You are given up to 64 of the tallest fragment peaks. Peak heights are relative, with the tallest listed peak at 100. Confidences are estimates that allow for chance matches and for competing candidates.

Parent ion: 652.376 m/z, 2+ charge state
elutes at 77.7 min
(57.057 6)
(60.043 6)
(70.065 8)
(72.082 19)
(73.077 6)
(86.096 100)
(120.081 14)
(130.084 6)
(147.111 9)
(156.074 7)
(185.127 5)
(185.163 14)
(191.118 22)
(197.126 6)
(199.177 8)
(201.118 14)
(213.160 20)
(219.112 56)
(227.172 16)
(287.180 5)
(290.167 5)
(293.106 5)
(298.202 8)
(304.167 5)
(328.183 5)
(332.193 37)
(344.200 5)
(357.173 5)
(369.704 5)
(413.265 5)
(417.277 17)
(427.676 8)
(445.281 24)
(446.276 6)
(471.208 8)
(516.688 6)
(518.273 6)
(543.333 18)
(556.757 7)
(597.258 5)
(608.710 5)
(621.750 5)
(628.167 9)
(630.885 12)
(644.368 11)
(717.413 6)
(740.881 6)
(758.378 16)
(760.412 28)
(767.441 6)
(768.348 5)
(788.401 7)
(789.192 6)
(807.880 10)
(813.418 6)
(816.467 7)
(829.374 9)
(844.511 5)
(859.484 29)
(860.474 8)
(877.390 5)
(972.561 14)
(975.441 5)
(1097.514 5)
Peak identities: 147.111 (y1 +K), 332.193 (y3 +AN), 445.281 (y4 +L), 760.412 (y7 +DSL), 859.484 (b8), 972.561 (b9 +L), 130.084 (y1-NH3), 60.043 (imm(S)), 86.096 (imm(L/I))
Best hit: KISSKDSLLANK
Conf.: 0.55
Next best: none of these [0.45]
Observed mass: 1302.737 Da

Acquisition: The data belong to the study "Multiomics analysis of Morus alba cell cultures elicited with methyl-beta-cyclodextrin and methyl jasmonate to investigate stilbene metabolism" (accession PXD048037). The sample was obtained from Morus alba. Digested with trypsin. The fragmentation method was CID, and the measurements were made on 6550 iFunnel Q-TOF LC/MS.